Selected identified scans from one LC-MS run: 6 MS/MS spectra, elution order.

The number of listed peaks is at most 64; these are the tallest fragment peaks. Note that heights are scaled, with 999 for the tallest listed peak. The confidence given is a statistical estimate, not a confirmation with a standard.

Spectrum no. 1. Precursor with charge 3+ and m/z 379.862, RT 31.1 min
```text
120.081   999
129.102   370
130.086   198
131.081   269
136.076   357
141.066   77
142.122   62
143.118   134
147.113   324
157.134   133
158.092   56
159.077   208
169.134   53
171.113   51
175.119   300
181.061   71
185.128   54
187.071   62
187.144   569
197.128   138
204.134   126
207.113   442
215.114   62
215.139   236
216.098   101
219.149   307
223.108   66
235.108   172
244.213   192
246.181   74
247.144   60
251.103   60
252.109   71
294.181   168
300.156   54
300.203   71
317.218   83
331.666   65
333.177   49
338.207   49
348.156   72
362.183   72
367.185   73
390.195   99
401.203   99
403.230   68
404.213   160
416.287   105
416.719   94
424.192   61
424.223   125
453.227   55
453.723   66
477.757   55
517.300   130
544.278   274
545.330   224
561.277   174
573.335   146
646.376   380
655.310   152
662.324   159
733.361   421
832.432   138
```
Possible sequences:
1) ASFVATHNYK, very high, 99%
Source protein: Uncharacterized protein (EHI_011550, C4M9J1)
Precursor neutral mass: 1136.564 Da
Fragment ions: immonium F = 120.081 | y_6 = 733.361 | y_1-H2O = 129.102 | immonium Y = 136.076 | y_1 = 147.113 | a_2 = 131.081 | b_2 = 159.077 | y_1-NH3 = 130.086 | y_4 = 561.277 | y_5 = 662.324 | y_7 = 832.432 | y_3 = 424.223 | y_7²⁺ = 416.719 | b_2-H2O = 141.066 | y_6²⁺ = 367.185 | y_5²⁺ = 331.666 | int ATHN = 424.192

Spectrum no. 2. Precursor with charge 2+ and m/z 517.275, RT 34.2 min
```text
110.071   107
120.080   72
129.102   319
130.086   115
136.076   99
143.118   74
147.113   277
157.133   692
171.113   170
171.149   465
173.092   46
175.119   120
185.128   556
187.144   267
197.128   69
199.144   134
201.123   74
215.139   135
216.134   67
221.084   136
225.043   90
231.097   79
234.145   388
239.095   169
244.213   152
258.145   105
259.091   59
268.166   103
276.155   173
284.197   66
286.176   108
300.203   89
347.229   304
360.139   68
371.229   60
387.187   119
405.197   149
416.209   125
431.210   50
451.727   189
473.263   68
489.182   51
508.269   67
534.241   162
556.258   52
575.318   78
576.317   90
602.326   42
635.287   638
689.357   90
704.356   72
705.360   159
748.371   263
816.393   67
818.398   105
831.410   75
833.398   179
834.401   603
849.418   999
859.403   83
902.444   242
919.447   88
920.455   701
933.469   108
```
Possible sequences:
1) IATLTEEEK, very high, 99%
Precursor neutral mass: 1032.535 Da
Fragment ions: y_7 = 849.418 | y_8 = 920.455 | a_2 = 157.133 | y_5 = 635.287 | b_2 = 185.128 | y_1-H2O = 129.102 | y_1 = 147.113 | int TL-CO = 187.144 | y_6 = 748.371 | y_8-H2O = 902.444 | y_8-H2O²⁺ = 451.727 | y_2 = 276.155 | y_4 = 534.241 | y_3 = 405.197 | int TL = 215.139 | y_7-H2O²⁺ = 416.209 | y_3-H2O = 387.187 | y_1-NH3 = 130.086 | b_3 = 286.176 | y_2-H2O = 258.145 | b_3-H2O = 268.166 | int TE = 231.097 | y_7-H2O = 831.410 | int TL-H2O = 197.128 | int TEE = 360.139 | prec-H2O²⁺ = 508.269 | int EE = 259.091 | int TEEE = 489.182 | int AT = 173.092

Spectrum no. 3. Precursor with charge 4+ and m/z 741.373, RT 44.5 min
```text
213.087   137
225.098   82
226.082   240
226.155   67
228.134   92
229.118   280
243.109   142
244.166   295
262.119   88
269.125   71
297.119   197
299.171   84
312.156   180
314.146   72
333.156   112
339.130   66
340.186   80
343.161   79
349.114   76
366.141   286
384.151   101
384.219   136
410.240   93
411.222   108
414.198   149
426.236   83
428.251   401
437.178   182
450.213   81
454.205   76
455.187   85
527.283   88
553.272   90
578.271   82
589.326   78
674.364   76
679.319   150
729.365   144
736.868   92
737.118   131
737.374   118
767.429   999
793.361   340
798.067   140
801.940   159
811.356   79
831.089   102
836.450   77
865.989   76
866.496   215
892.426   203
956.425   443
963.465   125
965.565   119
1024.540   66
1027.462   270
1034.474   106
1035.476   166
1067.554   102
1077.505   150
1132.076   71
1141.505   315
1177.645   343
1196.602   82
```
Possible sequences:
1) QNASAVEESSNDKPAEKPDVVPIEPSPK, very high, 99%
Source protein: Rab family GTPase (EHI_005460, A0A8U0WP83)
Precursor neutral mass: 2961.463 Da
Fragment ions: y_7 = 767.429 | y_4 = 428.251 | y_11 = 1177.645 | y_2 = 244.166 | b_2-NH3 = 226.082 | y_8 = 866.496 | b_3-NH3 = 297.119 | int PDV = 312.156 | y_15²⁺ = 801.940 | b_2 = 243.109 | y_22³⁺ = 798.067 | int PD = 213.087 | y_7²⁺ = 384.219 | prec-NH3⁴⁺ = 737.118 | y_9 = 965.565 | prec-NH3⁴⁺ isotope = 737.374 | y_4-NH3 = 411.222 | y_23³⁺ = 831.089 | y_20²⁺ = 1067.554 | b_4-NH3 = 384.151 | y_4-H2O = 410.240 | prec-H2O⁴⁺ = 736.868 | b_6-H2O = 553.272 | b_5-NH3 = 455.187 | int KPAE = 426.236 | y_22²⁺ = 1196.602 | b_2-H2O = 225.098 | int PIE = 340.186 | b_8-H2O = 811.356 | y_11²⁺ = 589.326 | b_5-H2O = 454.205 | y_16²⁺ = 865.989 | b_3 = 314.146 | y_21²⁺ = 1132.076 | y_2-H2O = 226.155
Likely co-fragmented peptide: IDINAYNTQQM(+15.99)R (2+, m/z 741.85): b_2 = 229.118 | y_3 = 450.213 | b_5 = 527.283 | y_4 = 578.271 | y_5 = 679.319 | y_6 = 793.361 | y_7 = 956.425 | y_8 = 1027.462 | y_9 = 1141.505

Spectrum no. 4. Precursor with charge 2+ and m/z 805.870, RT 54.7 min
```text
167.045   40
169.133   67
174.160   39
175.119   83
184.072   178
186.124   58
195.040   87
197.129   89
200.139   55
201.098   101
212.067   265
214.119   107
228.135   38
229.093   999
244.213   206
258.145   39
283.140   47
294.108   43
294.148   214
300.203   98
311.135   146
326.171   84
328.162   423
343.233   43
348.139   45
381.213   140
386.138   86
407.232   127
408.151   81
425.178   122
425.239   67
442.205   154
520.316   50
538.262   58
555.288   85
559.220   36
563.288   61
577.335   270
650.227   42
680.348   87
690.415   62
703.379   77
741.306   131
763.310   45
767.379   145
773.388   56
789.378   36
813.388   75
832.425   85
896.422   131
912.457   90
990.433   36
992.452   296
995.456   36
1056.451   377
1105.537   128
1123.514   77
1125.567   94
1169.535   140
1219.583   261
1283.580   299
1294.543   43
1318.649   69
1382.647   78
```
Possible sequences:
1) NNVNIC(+57.02)ESC(+57.02)LLM(+15.99)K, very high, 99%
Source protein: EGF-like domain-containing protein (EHI_006980, A0A8U0WPN4)
Precursor neutral mass: 1609.725 Da
Fragment ions: b_2 = 229.093 | b_3 = 328.162 | y_8 = 1056.451 | y_10 = 1283.580 | y_8-CH4SO = 992.452 | b_2-NH3 = 212.067 | y_10-CH4SO = 1219.583 | y_2 = 294.148 | b_4 = 442.205 | b_3-NH3 = 311.135 | y_6 = 767.379 | y_9 = 1169.535 | y_7 = 896.422 | y_9-CH4SO = 1105.537 | y_3 = 407.232 | b_4-NH3 = 425.178 | int NV = 214.119 | a_2 = 201.098 | y_5 = 680.348 | b_5 = 555.288 | y_7-CH4SO = 832.425 | y_11 = 1382.647 | y_6-CH4SO = 703.379 | y_11-CH4SO = 1318.649 | b_5-NH3 = 538.262 | int NV-CO = 186.124 | int NI-CO = 200.139 | y_4 = 520.316 | y_3-CH4SO = 343.233 | int NI = 228.135

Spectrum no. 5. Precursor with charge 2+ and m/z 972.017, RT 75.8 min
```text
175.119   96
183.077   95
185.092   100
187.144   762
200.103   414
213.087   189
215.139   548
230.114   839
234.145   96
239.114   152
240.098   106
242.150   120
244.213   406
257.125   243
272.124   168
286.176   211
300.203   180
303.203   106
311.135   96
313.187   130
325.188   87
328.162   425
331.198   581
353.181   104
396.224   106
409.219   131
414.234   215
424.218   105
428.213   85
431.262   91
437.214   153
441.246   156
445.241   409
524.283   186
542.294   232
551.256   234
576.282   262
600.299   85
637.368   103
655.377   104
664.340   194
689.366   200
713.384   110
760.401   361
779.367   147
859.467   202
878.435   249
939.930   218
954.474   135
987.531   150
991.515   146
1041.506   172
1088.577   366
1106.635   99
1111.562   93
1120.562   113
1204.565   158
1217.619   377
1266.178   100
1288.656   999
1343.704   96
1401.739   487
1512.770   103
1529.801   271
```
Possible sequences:
1) TIAQQIAETQVALMNPSK, very high, 99%
Precursor neutral mass: 1942.019 Da
Fragment ions: y_12 = 1288.656 | int TQ = 230.114 | a_2 = 187.144 | y_3 = 331.198 | b_2 = 215.139 | y_13 = 1401.739 | int AQQ = 328.162 | int AQ = 200.103 | y_4 = 445.241 | y_11 = 1217.619 | y_10 = 1088.577 | y_7 = 760.401 | y_14 = 1529.801 | y_5 = 576.282 | int QQ = 257.125 | b_5 = 542.294 | b_4 = 414.234 | b_3 = 286.176 | y_8 = 859.467 | y_6 = 689.366 | b_5-H2O = 524.283 | int IAQQ = 441.246 | y_9 = 987.531 | y_3-H2O = 313.187 | int QI = 242.150 | b_4-H2O = 396.224 | b_6 = 655.377 | y_14-NH3 = 1512.770 | b_6-H2O = 637.368 | int PS = 185.092 | y_2 = 234.145 | y_4-NH3 = 428.213

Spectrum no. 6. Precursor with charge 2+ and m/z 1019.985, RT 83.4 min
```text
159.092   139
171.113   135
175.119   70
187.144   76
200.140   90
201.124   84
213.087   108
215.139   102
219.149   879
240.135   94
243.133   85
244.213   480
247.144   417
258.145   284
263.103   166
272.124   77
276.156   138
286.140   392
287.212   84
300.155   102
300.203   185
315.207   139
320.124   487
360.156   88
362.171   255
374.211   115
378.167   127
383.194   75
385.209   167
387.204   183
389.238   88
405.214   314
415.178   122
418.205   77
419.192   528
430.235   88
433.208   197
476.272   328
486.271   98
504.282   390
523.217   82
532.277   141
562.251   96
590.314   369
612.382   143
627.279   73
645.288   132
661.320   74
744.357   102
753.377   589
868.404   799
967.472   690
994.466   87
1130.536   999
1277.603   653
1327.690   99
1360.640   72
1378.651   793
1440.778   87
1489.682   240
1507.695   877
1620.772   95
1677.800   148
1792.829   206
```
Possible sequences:
1) VFDGIETFYVDYNSLEK, very high, 99%
Source protein: Uncharacterized protein (EHI_123280, C4MAL8)
Precursor neutral mass: 2037.955 Da
Fragment ions: y_9 = 1130.536 | a_2 = 219.149 | y_12 = 1507.695 | y_7 = 868.404 | y_11 = 1378.651 | y_8 = 967.472 | y_10 = 1277.603 | y_6 = 753.377 | b_4 = 419.192 | int FDG = 320.124 | b_2 = 247.144 | int DGI = 286.140 | a_5 = 504.282 | y_5 = 590.314 | y_4 = 476.272 | y_2-H2O = 258.145 | b_3 = 362.171 | y_12-H2O = 1489.682 | y_15 = 1792.829 | int FDGI = 433.208 | int FD = 263.103 | y_14 = 1677.800 | b_5 = 532.277 | y_2 = 276.156 | int GI = 171.113 | int ETF = 378.167 | int GIE = 300.155 | b_7-H2O = 744.357 | int IE-CO = 215.139 | y_13 = 1620.772 | int ETF-H2O = 360.156 | y_3 = 389.238 | int IE = 243.133 | int SL = 201.124 | b_6 = 661.320 | y_11-H2O = 1360.640

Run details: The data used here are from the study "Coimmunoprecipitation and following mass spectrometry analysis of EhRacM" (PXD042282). The sample was sourced from Entamoeba histolytica HM-1:IMSS. Conditions of this sample: strain: HM-1:IMSS; material: trophozoites; genotype: empty vector (pEhEx-HA mock); treatment: DSP crosslinking; medium: BIS medium; extract: anti-HA co-immunoprecipitation eluate. The digesting enzyme was trypsin. For these measurements the instrument was Orbitrap Fusion Lumos.